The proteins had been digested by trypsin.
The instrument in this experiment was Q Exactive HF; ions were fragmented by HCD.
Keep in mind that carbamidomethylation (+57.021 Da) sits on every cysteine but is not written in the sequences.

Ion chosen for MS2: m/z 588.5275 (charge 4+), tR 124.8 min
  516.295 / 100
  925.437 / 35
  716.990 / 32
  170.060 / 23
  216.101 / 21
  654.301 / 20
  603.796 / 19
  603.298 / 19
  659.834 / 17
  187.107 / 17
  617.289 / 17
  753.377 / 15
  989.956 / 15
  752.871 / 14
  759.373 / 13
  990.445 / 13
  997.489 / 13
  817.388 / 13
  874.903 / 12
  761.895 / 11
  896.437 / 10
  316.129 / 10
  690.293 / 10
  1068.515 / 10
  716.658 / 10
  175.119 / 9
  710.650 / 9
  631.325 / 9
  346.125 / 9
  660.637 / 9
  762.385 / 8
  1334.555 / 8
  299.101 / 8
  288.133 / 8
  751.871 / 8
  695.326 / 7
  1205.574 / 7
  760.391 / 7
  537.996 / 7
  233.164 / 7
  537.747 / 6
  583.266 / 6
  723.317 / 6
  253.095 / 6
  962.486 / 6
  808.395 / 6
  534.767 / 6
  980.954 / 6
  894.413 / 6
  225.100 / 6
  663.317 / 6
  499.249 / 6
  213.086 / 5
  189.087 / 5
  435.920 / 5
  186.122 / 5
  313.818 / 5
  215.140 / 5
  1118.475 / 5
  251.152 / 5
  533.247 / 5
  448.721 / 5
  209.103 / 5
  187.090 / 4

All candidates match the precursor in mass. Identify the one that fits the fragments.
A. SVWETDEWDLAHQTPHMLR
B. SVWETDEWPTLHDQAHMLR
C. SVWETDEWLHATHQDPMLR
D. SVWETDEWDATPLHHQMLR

Candidate C. Per candidate, the matched b and y ions number 9 for A, 9 for B, 20 for C and 9 for D.

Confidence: 99%
Annotated peaks:
175.119,y1
516.295,y4
631.325,y5
759.373,y6
896.437,y7
448.721,y7 2+
997.489,y8
499.249,y8 2+
1068.515,y9
534.767,y9 2+
1205.574,y10
603.298,y10 2+
659.834,y11 2+
752.871,y12 2+
817.388,y13 2+
874.903,y14 2+
925.437,y15 2+
617.289,y15 3+
989.956,y16 2+
187.107,b2
808.395,y13-H2O 2+
980.954,y16-H2O 2+
209.103,int. HA
213.086,int. DP
251.152,int. LH
288.133,int. WE-CO
316.129,int. WE
346.125,int. ETD
603.796,y10 2+ isotope
753.377,y12 2+ isotope